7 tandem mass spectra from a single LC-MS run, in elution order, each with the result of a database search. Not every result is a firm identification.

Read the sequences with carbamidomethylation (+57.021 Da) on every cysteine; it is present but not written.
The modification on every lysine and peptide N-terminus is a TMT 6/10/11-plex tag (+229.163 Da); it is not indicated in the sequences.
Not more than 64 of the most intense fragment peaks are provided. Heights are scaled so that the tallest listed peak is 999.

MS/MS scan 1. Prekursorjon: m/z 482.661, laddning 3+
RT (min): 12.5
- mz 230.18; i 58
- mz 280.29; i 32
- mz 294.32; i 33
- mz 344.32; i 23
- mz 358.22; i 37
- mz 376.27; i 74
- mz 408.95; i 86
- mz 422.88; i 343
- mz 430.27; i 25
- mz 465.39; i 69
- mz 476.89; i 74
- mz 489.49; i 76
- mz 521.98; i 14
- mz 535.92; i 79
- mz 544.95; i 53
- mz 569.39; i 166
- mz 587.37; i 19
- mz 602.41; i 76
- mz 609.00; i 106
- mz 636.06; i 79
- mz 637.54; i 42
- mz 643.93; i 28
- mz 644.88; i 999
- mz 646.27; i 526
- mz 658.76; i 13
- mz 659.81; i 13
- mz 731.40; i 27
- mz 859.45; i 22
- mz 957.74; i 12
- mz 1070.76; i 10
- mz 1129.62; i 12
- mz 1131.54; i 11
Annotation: {"y1 +K": 376.27, "y2 +I": 489.49, "y3 +I": 602.41, "y4 +Q(+0.98)": 731.40, "y6 +GA": 859.45, "y6 2+": 430.27, "b1 +K": 587.37, "b1 2+": 294.32, "b4 2+ +GAQ(+0.98)": 422.88, "b6 +II": 1070.76, "b6 2+": 535.92, "precursor-H2O 3+": 476.89}
Peptide matches:
* KGAQ(+0.98)IIK - 80%
* KAGLLEK - 10%
* KAVEALK - 10%
More than one peptide fits the precursor and some of the fragments.

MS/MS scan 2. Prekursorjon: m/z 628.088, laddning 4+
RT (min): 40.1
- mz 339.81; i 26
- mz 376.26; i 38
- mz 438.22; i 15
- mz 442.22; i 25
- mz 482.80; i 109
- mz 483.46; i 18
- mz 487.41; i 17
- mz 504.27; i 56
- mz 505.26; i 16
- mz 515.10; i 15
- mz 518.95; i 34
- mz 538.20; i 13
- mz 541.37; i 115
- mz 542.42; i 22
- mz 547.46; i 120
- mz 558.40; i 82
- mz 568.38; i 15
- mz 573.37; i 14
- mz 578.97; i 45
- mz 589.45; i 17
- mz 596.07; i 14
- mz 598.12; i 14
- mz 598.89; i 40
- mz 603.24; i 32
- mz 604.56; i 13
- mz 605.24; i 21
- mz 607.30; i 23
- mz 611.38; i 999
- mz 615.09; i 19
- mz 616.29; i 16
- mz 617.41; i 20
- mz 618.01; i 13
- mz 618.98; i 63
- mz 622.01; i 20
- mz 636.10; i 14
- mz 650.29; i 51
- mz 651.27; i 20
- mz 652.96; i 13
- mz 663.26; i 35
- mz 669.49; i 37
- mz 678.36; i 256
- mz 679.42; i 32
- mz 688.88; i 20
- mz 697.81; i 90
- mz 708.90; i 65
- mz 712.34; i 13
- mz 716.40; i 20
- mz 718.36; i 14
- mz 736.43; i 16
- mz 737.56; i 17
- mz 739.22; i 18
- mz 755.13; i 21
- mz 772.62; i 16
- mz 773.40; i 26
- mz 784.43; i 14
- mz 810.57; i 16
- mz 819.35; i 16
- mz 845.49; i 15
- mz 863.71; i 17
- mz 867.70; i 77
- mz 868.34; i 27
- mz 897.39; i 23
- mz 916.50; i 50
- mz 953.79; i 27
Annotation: {"y1 +K": 376.26, "y2 +Q": 504.27, "y6 2+": 482.80, "y7 2+ +E": 547.46, "y9 2+ +ED": 669.49, "y10 2+ +G": 697.81, "y14 2+": 916.50, "b2 +VL": 442.22, "b3 +V": 541.37, "b4 +H": 678.36, "b4 2+": 339.81, "b8 2+": 558.40, "b11 2+ +GED": 708.90, "b12 2+ +E": 773.40, "b14 2+ +PE(+21.98)": 897.39, "y2 isotope": 505.26, "b3 isotope": 542.42, "b4 isotope": 679.42}
Peptide matches:
* VLVHPPQDGEDEPELVQK with a sodium ion in place of a proton (+21.982 Da) (unlocalised) - 90%

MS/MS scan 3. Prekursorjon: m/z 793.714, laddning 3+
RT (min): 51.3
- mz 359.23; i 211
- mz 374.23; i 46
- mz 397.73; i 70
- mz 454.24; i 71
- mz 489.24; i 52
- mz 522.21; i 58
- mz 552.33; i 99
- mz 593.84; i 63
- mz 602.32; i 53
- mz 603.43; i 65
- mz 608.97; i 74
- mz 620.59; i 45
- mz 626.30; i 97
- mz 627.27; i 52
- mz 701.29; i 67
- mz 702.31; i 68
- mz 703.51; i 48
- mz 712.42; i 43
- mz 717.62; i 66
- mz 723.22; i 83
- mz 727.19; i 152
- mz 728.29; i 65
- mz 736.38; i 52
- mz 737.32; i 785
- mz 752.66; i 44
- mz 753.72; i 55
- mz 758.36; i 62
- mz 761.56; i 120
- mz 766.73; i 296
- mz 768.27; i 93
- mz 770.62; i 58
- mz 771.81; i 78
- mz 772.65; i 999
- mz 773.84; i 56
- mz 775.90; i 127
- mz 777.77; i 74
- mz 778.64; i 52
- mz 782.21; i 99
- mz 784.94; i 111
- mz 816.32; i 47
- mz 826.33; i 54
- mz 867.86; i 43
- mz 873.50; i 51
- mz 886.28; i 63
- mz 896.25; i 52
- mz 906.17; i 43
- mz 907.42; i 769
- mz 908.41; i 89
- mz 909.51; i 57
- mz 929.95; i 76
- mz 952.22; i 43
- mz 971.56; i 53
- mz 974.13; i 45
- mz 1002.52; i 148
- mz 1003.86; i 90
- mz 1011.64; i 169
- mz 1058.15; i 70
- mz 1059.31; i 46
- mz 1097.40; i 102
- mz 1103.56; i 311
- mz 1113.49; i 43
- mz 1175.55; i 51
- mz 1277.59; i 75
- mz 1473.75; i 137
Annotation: {"y3 +QAR": 374.23, "y4 +D": 489.24, "y5 +H": 626.30, "y6 +T": 727.19, "y9 3+ +TM(+15.99)V": 359.23, "y10 2+ +M": 603.43, "y13 2+ +GWD": 782.21, "b3 +IMQ": 602.32, "b4 +V": 701.29, "b11-H2O 2+ or b11-NH3 2+": 768.27, "y5 isotope": 627.27, "y6 isotope": 728.29}
Peptide matches:
* IMQVNGWDMTM(+15.99)VTHDQAR selected as M+1 - 60%
* IMQVNGWDM(+15.99)TMVTHDQAR selected as M+1 - 25%
* IMQVN(+0.98)GWDMTM(+15.99)VTHDQAR - 5%

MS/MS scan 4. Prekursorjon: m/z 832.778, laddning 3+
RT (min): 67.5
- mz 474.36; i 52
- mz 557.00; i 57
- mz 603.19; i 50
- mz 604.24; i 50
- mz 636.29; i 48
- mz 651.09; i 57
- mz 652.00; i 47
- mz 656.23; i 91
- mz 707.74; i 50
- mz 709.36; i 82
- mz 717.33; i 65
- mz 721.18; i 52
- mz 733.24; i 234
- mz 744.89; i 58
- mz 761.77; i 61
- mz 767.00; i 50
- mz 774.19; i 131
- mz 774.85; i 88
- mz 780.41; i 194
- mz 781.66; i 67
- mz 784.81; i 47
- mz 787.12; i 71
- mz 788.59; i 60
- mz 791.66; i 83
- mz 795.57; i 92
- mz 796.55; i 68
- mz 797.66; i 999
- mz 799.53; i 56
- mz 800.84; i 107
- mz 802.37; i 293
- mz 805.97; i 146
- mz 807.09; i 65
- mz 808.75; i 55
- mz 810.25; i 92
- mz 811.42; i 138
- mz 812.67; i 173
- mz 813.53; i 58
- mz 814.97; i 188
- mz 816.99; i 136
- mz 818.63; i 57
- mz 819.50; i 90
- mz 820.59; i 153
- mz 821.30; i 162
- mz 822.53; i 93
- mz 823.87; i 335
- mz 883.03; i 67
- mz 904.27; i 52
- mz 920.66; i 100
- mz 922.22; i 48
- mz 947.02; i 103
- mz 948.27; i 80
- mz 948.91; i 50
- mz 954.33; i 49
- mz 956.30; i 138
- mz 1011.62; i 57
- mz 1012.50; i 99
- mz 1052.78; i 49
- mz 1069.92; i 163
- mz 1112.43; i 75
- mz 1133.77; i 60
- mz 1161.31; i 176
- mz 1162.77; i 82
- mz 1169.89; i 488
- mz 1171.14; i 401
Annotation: {"y8 2+": 636.29, "y12 2+": 920.66, "y13 2+ +A": 956.30, "y14 2+ +I": 1012.50, "y15 2+ +N": 1069.92, "b4": 656.23, "b5 +Y": 819.50, "b15 2+": 1161.31, "b5-NH3": 802.37, "y10 2+ or b15 3+": 774.85, "b13 2+ or y13-H2O 2+": 947.02}
Peptide matches:
* QNIAYEYLCHLEEAKR selected as M+1 - 98%
Molecular formula: C105[13C]8H177N27[15N]2O32S | Theoretical neutral mass: 2494.3044 Da | Matched intensity: 18% | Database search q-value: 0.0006

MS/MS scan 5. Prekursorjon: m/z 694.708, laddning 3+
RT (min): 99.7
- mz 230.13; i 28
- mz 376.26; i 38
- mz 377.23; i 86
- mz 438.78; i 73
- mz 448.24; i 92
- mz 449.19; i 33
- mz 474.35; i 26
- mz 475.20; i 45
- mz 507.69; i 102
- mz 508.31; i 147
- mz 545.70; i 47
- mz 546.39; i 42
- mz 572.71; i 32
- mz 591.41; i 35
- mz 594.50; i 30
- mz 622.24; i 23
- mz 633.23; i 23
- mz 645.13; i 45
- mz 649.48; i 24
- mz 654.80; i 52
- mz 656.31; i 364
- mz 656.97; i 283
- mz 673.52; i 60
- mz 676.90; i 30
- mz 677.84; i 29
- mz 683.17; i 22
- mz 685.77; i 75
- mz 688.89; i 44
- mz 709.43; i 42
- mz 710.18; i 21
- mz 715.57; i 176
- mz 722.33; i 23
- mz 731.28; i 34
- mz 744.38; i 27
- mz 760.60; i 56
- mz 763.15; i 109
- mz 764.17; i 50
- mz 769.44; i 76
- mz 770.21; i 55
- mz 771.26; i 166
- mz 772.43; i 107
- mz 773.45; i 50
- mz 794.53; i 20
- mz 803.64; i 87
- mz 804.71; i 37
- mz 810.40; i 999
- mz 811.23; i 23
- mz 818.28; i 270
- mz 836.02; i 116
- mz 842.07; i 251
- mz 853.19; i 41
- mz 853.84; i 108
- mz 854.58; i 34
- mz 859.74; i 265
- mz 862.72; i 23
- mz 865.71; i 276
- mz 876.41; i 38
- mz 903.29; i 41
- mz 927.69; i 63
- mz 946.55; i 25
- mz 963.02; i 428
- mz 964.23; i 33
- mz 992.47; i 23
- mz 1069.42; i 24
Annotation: {"y1 +K": 376.26, "y2 +V": 475.20, "y3 +F": 622.24, "y4 +S": 709.43, "y6 +PW": 992.47, "y9 2+ +PAE(+21.98)": 656.31, "y11 2+ +PE": 769.44, "y12 2+ +P": 818.28, "b1 +F": 377.23, "b2 +A": 448.24, "b5 +PPE": 771.26, "b13 2+ or y13 2+": 853.84, "b2 isotope": 449.19, "b5 isotope": 772.43}
Peptide matches:
* FAPPEPAEPWSFVK and a sodium ion in place of a proton (+21.982 Da), position not fixed by the fragments - 90%

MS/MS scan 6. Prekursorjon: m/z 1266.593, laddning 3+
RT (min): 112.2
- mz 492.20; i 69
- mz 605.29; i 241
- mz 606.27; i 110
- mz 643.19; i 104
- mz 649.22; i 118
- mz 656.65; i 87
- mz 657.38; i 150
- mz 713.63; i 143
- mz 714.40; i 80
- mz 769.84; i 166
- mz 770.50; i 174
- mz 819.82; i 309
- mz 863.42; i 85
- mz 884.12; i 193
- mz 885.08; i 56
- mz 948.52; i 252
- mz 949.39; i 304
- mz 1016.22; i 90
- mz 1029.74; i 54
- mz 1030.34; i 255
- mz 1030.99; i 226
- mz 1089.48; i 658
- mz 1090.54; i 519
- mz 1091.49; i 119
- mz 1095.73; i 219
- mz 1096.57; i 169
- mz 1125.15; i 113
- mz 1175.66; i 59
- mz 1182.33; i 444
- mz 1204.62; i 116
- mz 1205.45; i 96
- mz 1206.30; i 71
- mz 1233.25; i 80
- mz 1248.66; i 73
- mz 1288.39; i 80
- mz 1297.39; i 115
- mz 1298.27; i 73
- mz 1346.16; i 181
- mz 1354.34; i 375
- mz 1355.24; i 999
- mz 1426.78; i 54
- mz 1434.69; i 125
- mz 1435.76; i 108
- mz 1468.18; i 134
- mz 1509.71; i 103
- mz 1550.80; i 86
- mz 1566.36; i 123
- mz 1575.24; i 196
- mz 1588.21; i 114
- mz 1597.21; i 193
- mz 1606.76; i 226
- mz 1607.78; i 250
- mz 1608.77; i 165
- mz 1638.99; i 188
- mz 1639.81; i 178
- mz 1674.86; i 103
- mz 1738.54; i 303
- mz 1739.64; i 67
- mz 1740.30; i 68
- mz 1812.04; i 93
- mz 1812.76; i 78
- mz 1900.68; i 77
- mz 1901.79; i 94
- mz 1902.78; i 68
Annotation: {"y5": 649.22, "y7 +TL": 863.42, "y9 +PE": 1089.48, "y10 +D": 1204.62, "y12 +TE": 1434.69, "y14 +GD": 1606.76, "y16 +YM": 1900.68, "b2 +MM": 492.20, "b3 +L": 605.29, "b8": 1175.66, "b9 2+ +H": 656.65, "b10 2+ +L": 713.63, "b11 2+ +L": 769.84, "b12 2+ +V": 819.82, "b13 2+ +E": 884.12, "b14 2+ +E": 948.52, "b15 2+ +Y": 1030.34, "b16 2+ +M": 1095.73, "b21 2+": 1354.34, "b3 isotope": 606.27, "y9 isotope": 1090.54, "y10 isotope": 1205.45, "y12 isotope": 1435.76, "y14 isotope": 1607.78, "y16 isotope": 1901.79}
Peptide matches:
* MMLPPECSHLLVEEYMGDTEDPETLQAQFR selected as M+2 - 90%
* MMLPPECSHLLVEEYMGDTEDPETLQ(+0.98)AQFR selected as M+1 - 5%
Deamidation and a 13C precursor both add about 1 Da.
Molecular formula: C161[13C]4H256N39[15N]O54S4 | Theoretical neutral mass: 3794.7503 Da | Matched intensity: 45% | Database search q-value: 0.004

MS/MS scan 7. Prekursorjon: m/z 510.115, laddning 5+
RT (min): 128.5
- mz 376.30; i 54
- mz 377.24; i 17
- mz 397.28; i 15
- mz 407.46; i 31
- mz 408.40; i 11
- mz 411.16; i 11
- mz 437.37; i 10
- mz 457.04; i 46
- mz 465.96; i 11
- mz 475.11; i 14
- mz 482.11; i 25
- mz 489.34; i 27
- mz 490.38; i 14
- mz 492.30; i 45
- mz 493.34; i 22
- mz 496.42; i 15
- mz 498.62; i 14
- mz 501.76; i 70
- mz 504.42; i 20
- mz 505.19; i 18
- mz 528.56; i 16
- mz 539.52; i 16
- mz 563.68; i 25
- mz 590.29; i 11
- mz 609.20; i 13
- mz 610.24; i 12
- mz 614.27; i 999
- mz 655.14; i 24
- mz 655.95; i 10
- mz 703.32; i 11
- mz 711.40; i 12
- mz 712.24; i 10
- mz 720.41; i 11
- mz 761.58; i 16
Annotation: {"y1 +K": 376.30, "y2 +I": 489.34, "b10 2+": 655.14, "y1 isotope": 377.24}
Peptide matches:
* LVNQEVLADPLVPPQLTIK selected as M+1 - 60%
* something unlisted - 40%

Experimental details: Sampled organism(s): Mus musculus. Liver lysed in urea/EPPS, reduced, alkylated, Lys-C/trypsin digested, TMT11plex labelled with pooled reference channel, basic pH reversed-phase fractionation (12 of 24 fractions), nanoLC on Accucore C18, Orbitrap Fusion Lumos SPS-MS3. The sample: material: liver; strain: Collaborative Cross inbred strains (mixed); mixed: 10 Collaborative Cross mice of both sexes plus pooled reference channel. The digestion used trypsin. The measurements used Orbitrap Fusion Lumos as the mass spectrometer and CID for fragmentation. Expect fragment mass errors of up to 0.5 m/z.